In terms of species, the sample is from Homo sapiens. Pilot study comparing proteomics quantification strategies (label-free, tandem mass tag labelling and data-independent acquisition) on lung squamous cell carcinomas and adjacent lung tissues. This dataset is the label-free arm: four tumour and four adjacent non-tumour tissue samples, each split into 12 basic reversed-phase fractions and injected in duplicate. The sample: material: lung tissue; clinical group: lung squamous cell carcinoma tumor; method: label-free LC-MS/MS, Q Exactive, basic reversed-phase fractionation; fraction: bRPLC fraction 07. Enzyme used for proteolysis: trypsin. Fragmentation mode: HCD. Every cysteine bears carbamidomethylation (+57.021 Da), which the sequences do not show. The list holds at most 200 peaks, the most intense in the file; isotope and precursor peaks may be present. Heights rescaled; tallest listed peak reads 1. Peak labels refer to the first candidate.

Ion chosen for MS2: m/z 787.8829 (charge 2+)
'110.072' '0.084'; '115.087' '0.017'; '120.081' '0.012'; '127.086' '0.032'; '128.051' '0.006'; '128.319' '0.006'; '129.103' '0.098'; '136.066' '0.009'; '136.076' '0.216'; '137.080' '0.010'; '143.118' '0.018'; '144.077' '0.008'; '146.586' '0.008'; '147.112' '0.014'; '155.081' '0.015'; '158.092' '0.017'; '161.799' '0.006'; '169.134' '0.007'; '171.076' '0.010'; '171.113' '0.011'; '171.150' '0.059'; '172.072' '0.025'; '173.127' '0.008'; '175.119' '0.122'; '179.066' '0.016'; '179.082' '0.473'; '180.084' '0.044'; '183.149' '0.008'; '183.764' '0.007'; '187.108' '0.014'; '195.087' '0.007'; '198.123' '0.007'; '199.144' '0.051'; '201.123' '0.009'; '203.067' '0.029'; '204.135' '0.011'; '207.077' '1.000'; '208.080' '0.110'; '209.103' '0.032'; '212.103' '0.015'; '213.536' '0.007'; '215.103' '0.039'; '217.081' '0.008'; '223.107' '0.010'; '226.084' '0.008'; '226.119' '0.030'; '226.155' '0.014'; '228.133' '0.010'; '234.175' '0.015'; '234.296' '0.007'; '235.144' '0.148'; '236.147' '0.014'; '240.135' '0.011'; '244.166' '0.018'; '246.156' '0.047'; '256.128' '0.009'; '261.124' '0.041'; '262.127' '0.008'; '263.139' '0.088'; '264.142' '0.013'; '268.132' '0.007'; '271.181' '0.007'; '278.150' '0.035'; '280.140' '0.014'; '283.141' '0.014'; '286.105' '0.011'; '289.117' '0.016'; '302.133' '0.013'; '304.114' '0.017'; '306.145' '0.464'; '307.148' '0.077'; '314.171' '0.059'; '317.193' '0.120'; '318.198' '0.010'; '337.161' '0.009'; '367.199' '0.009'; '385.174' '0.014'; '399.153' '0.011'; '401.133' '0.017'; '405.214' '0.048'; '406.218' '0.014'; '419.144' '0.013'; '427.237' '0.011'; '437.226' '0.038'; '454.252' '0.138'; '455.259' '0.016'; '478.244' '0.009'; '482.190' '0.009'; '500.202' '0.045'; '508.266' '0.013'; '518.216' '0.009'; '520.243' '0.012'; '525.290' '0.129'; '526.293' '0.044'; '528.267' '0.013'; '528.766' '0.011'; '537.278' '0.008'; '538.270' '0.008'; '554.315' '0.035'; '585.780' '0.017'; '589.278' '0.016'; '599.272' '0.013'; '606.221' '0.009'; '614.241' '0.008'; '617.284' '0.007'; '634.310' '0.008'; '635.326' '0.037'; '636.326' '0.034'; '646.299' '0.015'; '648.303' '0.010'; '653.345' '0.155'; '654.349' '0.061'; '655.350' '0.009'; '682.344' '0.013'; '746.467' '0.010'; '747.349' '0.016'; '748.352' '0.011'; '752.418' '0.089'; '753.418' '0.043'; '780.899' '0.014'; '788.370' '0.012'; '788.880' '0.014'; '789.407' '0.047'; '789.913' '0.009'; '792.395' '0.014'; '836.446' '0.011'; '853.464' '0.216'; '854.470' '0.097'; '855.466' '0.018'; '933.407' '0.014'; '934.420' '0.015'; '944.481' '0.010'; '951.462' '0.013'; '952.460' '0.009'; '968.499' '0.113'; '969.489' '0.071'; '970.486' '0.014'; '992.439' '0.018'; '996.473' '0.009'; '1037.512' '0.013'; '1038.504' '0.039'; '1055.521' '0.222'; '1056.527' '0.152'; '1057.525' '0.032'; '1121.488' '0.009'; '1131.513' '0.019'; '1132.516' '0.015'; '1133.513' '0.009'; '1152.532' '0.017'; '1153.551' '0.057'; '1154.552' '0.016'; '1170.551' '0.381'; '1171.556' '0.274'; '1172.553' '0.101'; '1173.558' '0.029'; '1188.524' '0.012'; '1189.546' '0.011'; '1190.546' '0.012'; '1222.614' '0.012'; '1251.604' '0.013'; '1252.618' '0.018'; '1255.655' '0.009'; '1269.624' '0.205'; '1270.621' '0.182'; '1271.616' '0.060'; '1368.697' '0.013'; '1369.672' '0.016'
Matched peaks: [(207.077, "b1"), (179.082, "a1"), (306.145, "b2"), (1170.551, "y11"), (1171.556, "y11 13C"), (1055.521, "y10"), (136.076, "imm. Y"), (853.464, "y8"), (1269.624, "y12"), (1270.621, "y12 13C"), (653.345, "y6"), (1056.527, "y10 13C"), (454.252, "y4"), (525.290, "y5"), (175.119, "y1"), (317.193, "y3"), (968.499, "y9"), (208.080, "b1 13C"), (1172.553, "y11 13C2"), (854.470, "y8 13C"), (752.418, "y7"), (110.072, "imm. H"), (307.148, "b2 13C"), (654.349, "y6 13C"), (1271.616, "y12 13C2"), (314.171, "int. VVD"), (171.150, "int. VV-28"), (199.144, "int. VV"), (405.214, "b3"), (246.156, "y2"), (526.293, "y5 13C"), (180.084, "a1 13C"), (753.418, "y7 13C"), (215.103, "int. VD"), (1038.504, "y10-17"), (437.226, "y4-17"), (278.150, "a2"), (209.103, "int. AH"), (1057.525, "y10 13C2"), (1173.558, "y11 13C3"), (203.067, "int. DS"), (855.466, "y8 13C2"), (304.114, "int. SDT"), (1152.532, "y11-18"), (585.780, "y11(2+)"), (158.092, "y1-17"), (455.259, "y4 13C"), (187.108, "int. VD-28"), (406.218, "b3 13C"), (280.140, "int. AHA"), (528.267, "y10(2+)"), (508.266, "y5-17"), (1368.697, "y13"), (1037.512, "y10-18"), (302.133, "int. VDS"), (419.144, "int. DSDT"), (951.462, "y9-17"), (1251.604, "y12-18"), (520.243, "b4"), (427.237, "y8(2+)"), (528.766, "y10(2+) 13C"), (286.105, "int. SDT-18"), (836.446, "y8-17"), (318.198, "y3 13C"), (137.080, "imm. Y 13C"), (228.133, "int. VQ"), (655.350, "y6 13C2"), (201.123, "int. TV"), (337.161, "int. QAH"), (952.460, "y9-17 13C"), (173.127, "int. TV-28"), (217.081, "int. DT")]
Putative peptide: [Carbamyl]-YVVDSDTVQAHAAR
Probability correct: 99%
Competing matches: none
Modified residues: carbamylation on the N-terminus; Theoretical neutral mass: 1573.7485 Da; Precursor error: +1.8 ppm; Protein: Synaptopodin-2 (SYNPO2, Q9UMS6); Precursor neutral mass: 1573.751 Da